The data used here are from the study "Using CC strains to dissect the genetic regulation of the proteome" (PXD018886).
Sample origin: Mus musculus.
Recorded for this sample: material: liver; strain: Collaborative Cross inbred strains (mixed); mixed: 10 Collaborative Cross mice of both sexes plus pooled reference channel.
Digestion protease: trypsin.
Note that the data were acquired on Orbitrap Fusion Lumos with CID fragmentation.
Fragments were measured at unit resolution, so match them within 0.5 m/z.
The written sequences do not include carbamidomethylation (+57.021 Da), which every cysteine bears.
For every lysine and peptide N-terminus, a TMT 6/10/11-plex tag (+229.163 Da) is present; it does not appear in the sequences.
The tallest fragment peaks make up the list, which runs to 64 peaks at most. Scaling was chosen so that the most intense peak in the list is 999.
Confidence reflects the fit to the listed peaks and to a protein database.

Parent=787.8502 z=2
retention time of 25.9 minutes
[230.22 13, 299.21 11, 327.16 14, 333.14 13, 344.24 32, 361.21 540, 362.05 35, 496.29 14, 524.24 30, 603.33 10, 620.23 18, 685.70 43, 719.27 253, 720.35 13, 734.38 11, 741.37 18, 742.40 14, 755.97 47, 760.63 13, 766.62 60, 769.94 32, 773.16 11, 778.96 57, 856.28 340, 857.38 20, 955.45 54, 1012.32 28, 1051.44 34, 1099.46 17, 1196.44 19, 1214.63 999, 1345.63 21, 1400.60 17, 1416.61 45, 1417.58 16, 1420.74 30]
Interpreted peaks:
mz,ion
719.27,y6
1051.44,y9 +GCD
1214.63,y10 +Y
524.24,b2 +MY
741.37,b4 +GC
856.28,b5 +D
955.45,b6 +V
1012.32,b7 +G
1099.46,b8 +S
1400.60,b10 +DW
344.24,y2-NH3
496.29,a2
361.21,y2 or b1
778.96,prec-H2O^2
720.35,y6 isotope
857.38,b5 isotope
Putative peptide: MYGCDVGSDWR [toss-up]; or M(ox)FGCDVGSDWR [toss-up]
The fragments do not clearly separate these candidates.
Measured neutral mass: 1573.686 Da